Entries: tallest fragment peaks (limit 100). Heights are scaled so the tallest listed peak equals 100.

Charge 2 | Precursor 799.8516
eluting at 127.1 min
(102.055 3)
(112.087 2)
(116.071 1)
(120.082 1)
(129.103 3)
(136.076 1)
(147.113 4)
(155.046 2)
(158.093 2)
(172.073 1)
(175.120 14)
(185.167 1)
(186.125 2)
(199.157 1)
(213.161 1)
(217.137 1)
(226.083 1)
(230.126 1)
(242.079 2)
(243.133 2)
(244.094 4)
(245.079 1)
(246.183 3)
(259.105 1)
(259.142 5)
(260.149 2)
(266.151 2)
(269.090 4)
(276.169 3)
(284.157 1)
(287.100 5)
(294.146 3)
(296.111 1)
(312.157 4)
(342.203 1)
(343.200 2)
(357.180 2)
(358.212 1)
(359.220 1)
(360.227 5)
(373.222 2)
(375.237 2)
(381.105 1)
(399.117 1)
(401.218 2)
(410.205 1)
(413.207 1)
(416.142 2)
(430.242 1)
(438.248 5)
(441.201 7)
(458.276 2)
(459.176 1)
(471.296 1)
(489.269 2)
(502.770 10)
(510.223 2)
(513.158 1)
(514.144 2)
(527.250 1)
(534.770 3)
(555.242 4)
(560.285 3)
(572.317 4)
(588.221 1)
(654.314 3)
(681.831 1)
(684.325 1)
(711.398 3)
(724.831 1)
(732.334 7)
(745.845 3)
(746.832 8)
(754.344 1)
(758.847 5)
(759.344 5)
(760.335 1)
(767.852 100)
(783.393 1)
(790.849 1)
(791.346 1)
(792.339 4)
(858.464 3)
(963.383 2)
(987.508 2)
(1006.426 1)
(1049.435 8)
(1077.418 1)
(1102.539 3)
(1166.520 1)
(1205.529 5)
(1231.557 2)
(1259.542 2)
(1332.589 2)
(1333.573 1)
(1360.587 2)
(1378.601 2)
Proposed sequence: [Formyl]-SGNEDEFRNM[Oxidation]VTR
How sure: fair, 80%
Alternative assignments: S[Formyl]GNEDEFRNM[Oxidation]VTR (speculative, 10%)
Neutral mass: 1597.689 Da
Assignments, assuming the first: 767.852 (parent-CH4SO++), 175.120 (y1), 502.770 (y8-CH4SO++), 1049.435 (a9), 287.100 (b3), 259.142 (y2-NH3), 572.317 (y5-CH4SO), 269.090 (b3-H2O), 276.169 (y2), 102.055 (imm. E), 534.770 (y8++), 375.237 (y3), 416.142 (b4), 155.046 (b2-H2O), 158.093 (y1-NH3), 1360.587 (b12-CH4SO), 458.276 (y4-CH4SO), 112.087 (imm. R-NH3), 514.144 (b5-NH3), 963.383 (b8), 1259.542 (b11-CH4SO), 791.346 (parent-NH3++), 1077.418 (b9), 259.105 (a3), 399.117 (b4-NH3), 790.849 (parent-H2O++), 513.158 (b5-H2O), 1166.520 (y9-NH3), 120.082 (imm. F), 358.212 (y3-NH3)

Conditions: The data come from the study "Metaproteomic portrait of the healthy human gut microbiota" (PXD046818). Re-analysis of ten public label-free fecal metaproteomics datasets from healthy adults across several countries, aiming to define core and variable gut microbial functions and taxon contributions to metabolic pathways. Results are rank-based or averaged across datasets because preparation and analytical methods differ. Fecal samples from existing datasets; LC-MS/MS data-dependent label-free acquisition on Orbitrap instruments, no subcellular or offline peptide fractionation; preparation per original studies. Sample conditions: organism: human gut metagenome; material: feces; clinical group: healthy. Digested with trypsin. Note that the data were acquired on orbitrap with HCD fragmentation.